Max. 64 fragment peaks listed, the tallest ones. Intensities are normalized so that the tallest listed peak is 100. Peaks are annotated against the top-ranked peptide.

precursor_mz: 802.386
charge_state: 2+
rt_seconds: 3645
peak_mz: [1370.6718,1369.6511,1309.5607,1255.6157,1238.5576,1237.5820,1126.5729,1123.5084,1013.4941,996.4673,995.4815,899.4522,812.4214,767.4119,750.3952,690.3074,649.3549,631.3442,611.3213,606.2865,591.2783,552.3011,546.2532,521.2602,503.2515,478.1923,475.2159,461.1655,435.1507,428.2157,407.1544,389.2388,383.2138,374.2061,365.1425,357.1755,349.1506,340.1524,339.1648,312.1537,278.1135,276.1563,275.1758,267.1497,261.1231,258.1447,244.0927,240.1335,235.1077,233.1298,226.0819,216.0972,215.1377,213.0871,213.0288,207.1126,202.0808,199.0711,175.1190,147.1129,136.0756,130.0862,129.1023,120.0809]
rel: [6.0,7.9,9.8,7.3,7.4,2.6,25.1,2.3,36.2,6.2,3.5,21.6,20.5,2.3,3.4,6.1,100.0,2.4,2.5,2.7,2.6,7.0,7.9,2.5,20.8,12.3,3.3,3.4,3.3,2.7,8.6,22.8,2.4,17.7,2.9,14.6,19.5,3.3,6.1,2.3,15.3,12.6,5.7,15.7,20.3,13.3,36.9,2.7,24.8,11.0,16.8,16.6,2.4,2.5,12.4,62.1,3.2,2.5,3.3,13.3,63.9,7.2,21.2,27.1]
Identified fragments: 147.11 = y1+ +K, 276.16 = y2+ +E, 389.24 = y3+ +L, 552.30 = y4+ +Y, 649.35 = y5+ +P, 812.42 = y6+ +Y, 899.45 = y7+ +S, 1013.49 = y8+ +N, 1126.57 = y9+ +L, 1255.62 = y10+ +E, 1369.65 = y11+ +N, 235.11 = b2+ +AY, 349.15 = b3+ +N, 478.19 = b4+ +E, 591.28 = b5+ +L, 129.10 = y1-H2O+, 130.09 = y1-NH3+, 258.14 = y2-H2O+, 631.34 = y5-H2O+, 995.48 = y8-H2O+, 996.47 = y8-NH3+, 461.17 = b4-NH3+, 207.11 = a2+, 202.08 = int NS, 216.10 = int NE-CO, 226.08 = int NE-H2O, 233.13 = int YP-CO, 244.09 = int NE, 261.12 = int YP, 278.11 = int YN, 339.16 = int NEL-H2O, 357.18 = int NEL, 365.14 = int NSY, 374.21 = int PYL, 407.15 = int YNE, 503.25 = int PYLE, 136.08 = immonium Y
Leading candidate: AYNELNSYPYLEK (99%)
Mods: none
Calculated mass: 1602.7566 Da
Share of listed intensity explained: 83%
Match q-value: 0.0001
Taxon: Dreissena polymorpha
Precursor neutral mass: 1602.757 Da

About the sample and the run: Organism: Dreissena polymorpha. Cleaved with trypsin. Acquisition instrument: Q Exactive HF.